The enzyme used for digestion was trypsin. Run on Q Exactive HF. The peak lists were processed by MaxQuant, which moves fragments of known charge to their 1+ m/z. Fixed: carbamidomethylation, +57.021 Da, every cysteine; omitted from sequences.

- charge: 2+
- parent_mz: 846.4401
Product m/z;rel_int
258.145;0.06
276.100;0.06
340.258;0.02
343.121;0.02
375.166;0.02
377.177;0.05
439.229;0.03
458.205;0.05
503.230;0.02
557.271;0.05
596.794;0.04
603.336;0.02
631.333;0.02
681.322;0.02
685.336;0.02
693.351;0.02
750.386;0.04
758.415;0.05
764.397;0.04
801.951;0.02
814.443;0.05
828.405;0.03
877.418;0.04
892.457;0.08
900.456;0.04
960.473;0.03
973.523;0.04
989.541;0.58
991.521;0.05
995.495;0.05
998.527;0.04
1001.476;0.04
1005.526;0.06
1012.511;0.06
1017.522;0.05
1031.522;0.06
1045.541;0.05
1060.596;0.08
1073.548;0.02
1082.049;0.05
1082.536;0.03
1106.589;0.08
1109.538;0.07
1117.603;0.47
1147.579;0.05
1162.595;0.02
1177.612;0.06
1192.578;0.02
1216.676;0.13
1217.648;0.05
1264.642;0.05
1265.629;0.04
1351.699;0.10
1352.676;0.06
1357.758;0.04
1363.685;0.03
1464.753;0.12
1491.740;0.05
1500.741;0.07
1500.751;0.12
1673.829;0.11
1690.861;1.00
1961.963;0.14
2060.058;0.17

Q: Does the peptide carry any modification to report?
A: Yes, oxidation on M5.

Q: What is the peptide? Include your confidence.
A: TVGAM(ox)VGAPFAAILSDR, probability 99%

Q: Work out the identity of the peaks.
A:
y9 989.54
y11 1117.60
y12 1216.68
y10 1060.60
int GAM(ox) 276.10
b3 258.15
precursor-CH4SO²⁺ 814.44
y3 377.18
y15 1491.74
b6-H2O 557.27
b5-H2O 458.21
y13 1363.69
y5 603.34
b8-H2O 685.34

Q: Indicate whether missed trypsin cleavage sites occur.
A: The peptide contains none.

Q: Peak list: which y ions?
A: y3, y5, y9, y10, y11, y12, y13 and y15.

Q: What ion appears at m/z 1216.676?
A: The identity of the m/z 1216.676 peak is y12: the last 12 residues (VGAPFAAILSDR), charge 1+.

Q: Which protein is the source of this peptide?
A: Major facilitator superfamily (MFS) profile domain-containing protein (SMACR_01480, A0A8S8ZND5), residues 122 to 138.